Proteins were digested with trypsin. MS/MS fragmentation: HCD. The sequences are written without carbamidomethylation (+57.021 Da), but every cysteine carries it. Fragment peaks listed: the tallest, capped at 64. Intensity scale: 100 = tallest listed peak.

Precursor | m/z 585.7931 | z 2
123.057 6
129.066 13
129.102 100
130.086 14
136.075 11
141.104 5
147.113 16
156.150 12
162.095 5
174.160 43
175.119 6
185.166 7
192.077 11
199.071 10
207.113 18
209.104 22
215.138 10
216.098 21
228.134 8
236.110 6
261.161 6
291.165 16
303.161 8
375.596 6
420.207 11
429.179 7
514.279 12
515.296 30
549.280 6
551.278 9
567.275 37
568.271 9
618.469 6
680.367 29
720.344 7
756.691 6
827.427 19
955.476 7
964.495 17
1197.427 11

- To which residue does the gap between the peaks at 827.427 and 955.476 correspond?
  The spacing comes out at 128.049. That corresponds to glutamine (Q), residue mass 128.059.

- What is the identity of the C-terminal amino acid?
  Lysine [K].

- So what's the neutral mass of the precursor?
  The neutral mass is 1169.572 Da, from (m/z − 1.00728) × 2.

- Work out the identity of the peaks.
  * 147.11 = y1 +K
* 291.17 = y3 +GS
* 420.21 = y4 +E
* 567.28 = y5 +F
* 680.37 = y6 +I
* 827.43 = y7 +F
* 955.48 = y8 +Q
* 216.10 = b2 +TN
* 129.10 = y1-H2O
* 130.09 = y1-NH3
* 199.07 = b2-NH3

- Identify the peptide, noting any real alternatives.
  TNQFIFEGSK [99%]

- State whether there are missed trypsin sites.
  Count: 0.

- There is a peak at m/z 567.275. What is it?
  You are looking at y5 at m/z 567.275, which corresponds to the last 5 residues (FEGSK), charge 1+.